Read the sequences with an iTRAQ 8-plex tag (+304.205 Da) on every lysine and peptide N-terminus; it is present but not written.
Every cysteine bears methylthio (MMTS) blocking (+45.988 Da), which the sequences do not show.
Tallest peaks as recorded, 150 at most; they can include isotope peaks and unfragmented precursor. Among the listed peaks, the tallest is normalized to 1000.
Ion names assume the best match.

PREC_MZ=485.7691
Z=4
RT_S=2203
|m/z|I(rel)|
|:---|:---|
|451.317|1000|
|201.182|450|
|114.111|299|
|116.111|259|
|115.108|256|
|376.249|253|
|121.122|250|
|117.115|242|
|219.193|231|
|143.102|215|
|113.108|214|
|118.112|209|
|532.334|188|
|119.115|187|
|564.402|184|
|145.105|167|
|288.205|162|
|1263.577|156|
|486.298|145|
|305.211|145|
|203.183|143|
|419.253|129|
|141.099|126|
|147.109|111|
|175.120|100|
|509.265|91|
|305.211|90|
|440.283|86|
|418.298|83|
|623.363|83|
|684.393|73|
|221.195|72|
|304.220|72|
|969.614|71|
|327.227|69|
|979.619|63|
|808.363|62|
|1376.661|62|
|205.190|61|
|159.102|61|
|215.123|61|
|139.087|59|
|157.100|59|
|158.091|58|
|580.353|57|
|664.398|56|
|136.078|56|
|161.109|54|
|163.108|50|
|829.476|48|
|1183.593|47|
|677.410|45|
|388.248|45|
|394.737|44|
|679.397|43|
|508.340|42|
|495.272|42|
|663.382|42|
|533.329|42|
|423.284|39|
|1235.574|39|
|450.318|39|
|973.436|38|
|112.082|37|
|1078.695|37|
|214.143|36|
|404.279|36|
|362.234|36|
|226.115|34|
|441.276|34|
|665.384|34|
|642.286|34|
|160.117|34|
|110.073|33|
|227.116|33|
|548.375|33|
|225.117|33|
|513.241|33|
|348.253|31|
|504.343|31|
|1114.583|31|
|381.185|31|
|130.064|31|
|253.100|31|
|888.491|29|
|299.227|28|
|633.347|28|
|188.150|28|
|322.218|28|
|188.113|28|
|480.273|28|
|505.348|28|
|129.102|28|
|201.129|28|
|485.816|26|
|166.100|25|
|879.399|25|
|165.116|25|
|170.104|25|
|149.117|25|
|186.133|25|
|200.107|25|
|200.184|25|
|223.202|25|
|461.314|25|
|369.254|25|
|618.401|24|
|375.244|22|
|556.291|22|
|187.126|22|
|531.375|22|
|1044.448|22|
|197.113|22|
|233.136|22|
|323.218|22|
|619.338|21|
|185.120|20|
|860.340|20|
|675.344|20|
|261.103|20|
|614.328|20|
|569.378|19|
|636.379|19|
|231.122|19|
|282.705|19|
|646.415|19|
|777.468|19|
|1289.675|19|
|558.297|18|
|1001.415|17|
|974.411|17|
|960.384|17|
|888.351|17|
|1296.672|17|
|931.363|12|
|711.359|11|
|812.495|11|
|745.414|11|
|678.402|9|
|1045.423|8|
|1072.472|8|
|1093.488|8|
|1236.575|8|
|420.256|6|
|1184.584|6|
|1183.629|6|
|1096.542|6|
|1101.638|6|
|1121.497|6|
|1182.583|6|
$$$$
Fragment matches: y(1) (451.317), tag reporter (114.111), tag reporter (116.111), tag reporter (115.108), b(1) (376.249), tag reporter (121.122), tag reporter (117.115), tag reporter (113.108), tag reporter (118.112), a(3) (532.334), tag reporter (119.115), y(2) (564.402), b(9) (1263.577), b(7)^2 (509.265), intact tag (305.211), b(10) (1376.661), a(9) (1235.574), internal PSGRDE (642.286), internal PSGRD (513.241), a(1) (348.253), b(8) (1114.583), b(6) (888.491), y(2)^2 (282.705), a(9) M+1 (1236.575)
Best match: APSGRDEPCLLK, probability 99%
Mods: only the fixed ones
Molecular formula: C69[13C]14H142N22[15N]2O24S2
Monoisotopic mass: 1939.0481 Da
Mass error: -0.4 ppm
Bonds covered: 7 of 11
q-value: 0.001
Observed mass: 1939.047 Da

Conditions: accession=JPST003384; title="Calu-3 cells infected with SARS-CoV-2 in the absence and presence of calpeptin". Species: Homo sapiens. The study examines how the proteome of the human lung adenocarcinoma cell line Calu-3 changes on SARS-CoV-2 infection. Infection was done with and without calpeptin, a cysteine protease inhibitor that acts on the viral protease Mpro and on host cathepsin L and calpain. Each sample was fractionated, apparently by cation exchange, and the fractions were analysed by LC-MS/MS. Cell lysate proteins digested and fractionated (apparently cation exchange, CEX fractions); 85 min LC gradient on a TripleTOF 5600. Sample conditions: strain: Calu-3; material: cells. Digestion: trypsin. Run on TripleTOF 5600.